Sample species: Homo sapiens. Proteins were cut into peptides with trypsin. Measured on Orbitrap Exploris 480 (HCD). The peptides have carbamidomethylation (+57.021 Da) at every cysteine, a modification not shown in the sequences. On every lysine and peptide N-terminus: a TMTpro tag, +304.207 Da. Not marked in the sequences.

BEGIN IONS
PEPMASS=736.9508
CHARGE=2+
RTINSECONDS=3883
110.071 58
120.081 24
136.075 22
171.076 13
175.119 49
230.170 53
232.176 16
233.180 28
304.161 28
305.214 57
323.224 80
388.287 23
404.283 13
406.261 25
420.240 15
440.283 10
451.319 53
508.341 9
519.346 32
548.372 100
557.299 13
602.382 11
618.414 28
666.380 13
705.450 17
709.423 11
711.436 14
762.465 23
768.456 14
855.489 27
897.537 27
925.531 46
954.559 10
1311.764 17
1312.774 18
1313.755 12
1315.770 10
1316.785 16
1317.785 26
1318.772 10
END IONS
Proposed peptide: TLVSGYPK
Est. probability: 0.99
PTMs: only the fixed ones
Formula: C56[13C]14H115N11[15N]4O18
Precursor error: -1.7 ppm
Matched intensity: 46%
Backbone bonds with an ion: 7 of 7
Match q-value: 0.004
Protein: Hemopexin (HPX, P02790)
Location: 336-343
Specificity: one end was not made by the enzyme
Assignments: 136.075: Y immonium, 305.214: cleaved tag, 406.261: b1, 451.319: y1, 519.346: b2, 548.372: y2, 618.414: b3, 705.450: b4, 711.436: y3, 762.465: b5, 768.456: y4, 855.489: y5, 897.537: a6, 925.531: b6, 954.559: y6